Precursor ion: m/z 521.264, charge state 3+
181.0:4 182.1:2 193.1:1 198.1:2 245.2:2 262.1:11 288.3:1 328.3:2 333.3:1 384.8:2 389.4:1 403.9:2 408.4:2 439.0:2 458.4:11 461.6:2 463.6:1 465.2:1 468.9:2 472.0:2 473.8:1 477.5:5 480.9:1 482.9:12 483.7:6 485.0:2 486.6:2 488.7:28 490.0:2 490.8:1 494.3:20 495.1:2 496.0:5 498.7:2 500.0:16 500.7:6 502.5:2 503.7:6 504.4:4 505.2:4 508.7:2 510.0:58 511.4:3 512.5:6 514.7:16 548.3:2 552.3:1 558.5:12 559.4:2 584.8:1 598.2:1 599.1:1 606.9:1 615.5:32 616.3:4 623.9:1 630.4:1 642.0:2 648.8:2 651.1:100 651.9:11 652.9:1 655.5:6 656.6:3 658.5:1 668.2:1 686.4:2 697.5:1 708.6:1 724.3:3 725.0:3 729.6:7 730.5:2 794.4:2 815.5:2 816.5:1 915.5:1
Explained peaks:
y5: 655.5
y5^2: 328.3
y6^2: 384.8
y7^2: 458.4
y8^2: 514.7
y9^2: 558.5
y10^2: 615.5
y11^2: 651.1
y12^2: 724.3
b2: 262.1
What it could be:
#1 NM[+15.9949]ANSLFLHETIR (secure)
Mods: oxidation on M2
Molecular formula: C67H108N20O21S
Calculated monoisotopic mass: 1560.7719 Da
Explained intensity: 41%
Cleavages seen: 8 of 12
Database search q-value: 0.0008
Observed mass: 1560.770 Da
Residues whose order the peaks leave open: H9-R13

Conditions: The study's record names Bathymodiolus thermophilus and Bathymodiolus azoricus. Recorded for this sample: material: gill tissue. The digestion used trypsin. Fragment m/z values are accurate only to about 0.5.